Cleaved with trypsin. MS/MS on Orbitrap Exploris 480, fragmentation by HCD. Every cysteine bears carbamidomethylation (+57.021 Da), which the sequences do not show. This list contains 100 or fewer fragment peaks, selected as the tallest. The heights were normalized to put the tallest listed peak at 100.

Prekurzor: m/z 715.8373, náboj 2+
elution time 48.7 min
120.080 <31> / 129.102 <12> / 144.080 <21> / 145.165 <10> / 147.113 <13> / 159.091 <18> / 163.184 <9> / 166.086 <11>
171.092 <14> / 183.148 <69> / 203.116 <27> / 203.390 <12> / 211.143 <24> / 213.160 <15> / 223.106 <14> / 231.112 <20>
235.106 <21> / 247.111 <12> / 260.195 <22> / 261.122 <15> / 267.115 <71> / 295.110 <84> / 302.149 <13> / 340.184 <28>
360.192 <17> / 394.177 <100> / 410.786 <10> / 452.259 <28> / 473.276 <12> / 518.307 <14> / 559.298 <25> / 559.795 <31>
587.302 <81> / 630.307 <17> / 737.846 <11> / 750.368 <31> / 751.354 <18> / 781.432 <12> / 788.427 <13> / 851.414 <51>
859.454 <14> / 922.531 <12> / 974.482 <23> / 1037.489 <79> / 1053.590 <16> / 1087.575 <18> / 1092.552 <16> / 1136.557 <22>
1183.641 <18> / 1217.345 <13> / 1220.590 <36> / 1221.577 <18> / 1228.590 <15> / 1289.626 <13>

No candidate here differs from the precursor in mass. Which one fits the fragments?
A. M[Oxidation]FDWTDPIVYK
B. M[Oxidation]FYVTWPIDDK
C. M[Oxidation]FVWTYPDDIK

Option C.

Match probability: 0.99
Interpreted peaks: 120.08 is imm(F) | 129.10 is y1-H2O | 147.11 is y1 | 159.09 is imm(W) | 231.11 is b2-CH4SO | 260.20 is y2 | 261.12 is int YP | 267.12 is a2 | 295.11 is b2 | 394.18 is b3 | 587.30 is y5 | 750.37 is y6 | 851.41 is y7 | 1037.49 is y8 | 1136.56 is y9